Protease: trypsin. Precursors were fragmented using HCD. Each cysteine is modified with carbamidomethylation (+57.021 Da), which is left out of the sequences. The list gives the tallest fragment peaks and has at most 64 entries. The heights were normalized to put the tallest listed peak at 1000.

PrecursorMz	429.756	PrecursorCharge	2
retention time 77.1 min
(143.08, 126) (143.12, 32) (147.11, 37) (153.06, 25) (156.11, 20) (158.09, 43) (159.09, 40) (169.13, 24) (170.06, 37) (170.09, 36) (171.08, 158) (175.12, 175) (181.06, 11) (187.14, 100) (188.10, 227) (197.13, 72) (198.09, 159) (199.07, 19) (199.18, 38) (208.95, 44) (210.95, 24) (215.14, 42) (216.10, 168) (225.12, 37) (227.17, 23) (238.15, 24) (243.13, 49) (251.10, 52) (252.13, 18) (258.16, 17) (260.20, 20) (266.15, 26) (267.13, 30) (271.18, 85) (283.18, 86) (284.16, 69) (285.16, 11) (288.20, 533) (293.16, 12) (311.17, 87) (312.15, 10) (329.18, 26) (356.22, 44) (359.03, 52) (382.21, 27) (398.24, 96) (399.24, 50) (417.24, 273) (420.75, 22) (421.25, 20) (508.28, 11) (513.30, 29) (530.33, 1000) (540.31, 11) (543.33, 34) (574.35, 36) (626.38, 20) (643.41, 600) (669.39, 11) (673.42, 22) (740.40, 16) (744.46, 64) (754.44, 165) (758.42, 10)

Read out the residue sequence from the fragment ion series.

Precursor m/z 429.756 at 2+ works out to 857.497 Da neutral mass.

y series, read from the C-terminus, beginning at water plus a proton (19.018):
y1 175.12: +156.10 = R
y2 288.20: +113.08 = L/I
y3 417.24: +129.04 = E
y4 530.33: +113.09 = L/I
y5 643.41: +113.08 = L/I
y6 744.46: +101.05 = T
MH+ exceeds the last y ion by 114.04, corresponding to N

The b ladder begins at 1.007 (a proton) and is read from the N-terminus:
b2 216.10: +215.09 = perhaps N + T, or Q + S (order unknown)
b3 329.18: +113.08 = L/I

Matched to NTILEIR, 857.497 Da calc. The steps do not tell L from I, so the letters chosen there are not shown by the ladders.

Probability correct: 99%
Fragment annotation: {"y(1)-17": 158.09, "y(1)": 175.12, "int(TI-28)": 187.14, "a(2)": 188.10, "int(TI-18)": 197.13, "b(2)-18": 198.09, "b(2)-17": 199.07, "int(IL-28)": 199.18, "int(TI)": 215.14, "b(2)": 216.10, "int(LE-18)": 225.12, "int(IL)": 227.17, "int(LE)": 243.13, "y(2)-17": 271.18, "y(2)": 288.20, "b(3)-18": 311.17, "b(3)-17": 312.15, "b(3)": 329.18, "int(ILE)": 356.22, "y(3)-18": 399.24, "y(3)": 417.24, "prec-18^2": 420.75, "prec-17^2": 421.25, "y(4)-17": 513.30, "y(4)": 530.33, "y(5)-17": 626.38, "y(5)": 643.41, "y(6)": 744.46}